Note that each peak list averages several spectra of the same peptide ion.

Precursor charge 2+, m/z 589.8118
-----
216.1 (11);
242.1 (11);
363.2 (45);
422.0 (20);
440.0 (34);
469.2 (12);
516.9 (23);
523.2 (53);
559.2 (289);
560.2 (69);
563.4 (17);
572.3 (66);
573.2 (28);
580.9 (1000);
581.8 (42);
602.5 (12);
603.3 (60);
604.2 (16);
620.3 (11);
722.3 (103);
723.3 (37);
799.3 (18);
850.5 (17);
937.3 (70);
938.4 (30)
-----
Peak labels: y3+ (363.2) | y5+ (559.2) | y6+ (722.3) | y8+ (937.3) | b2+ (242.1) | b5+ (620.3) | y9-H2O++ (516.9) | b5-NH3+ (603.3) | precursor-H2O++ (580.9) | y5+ isotope (560.2) | b5-NH3+ isotope (604.2) | y6+ isotope (723.3) | y8+ isotope (938.4)
Proposed peptide: QLSQYPVSTR
Assignment confidence: 99%
Modified residues: none
Chemical formula: C51H83N15O17
Cleavages seen: 4 of 9
Order not shown by the fragments: Q1-L2, S3-Q4, P6-V7, S8-R10

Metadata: The sample analysed here came from Escherichia coli. Fragmented by CID. Low-resolution MS/MS; allow 0.5 m/z on fragment masses.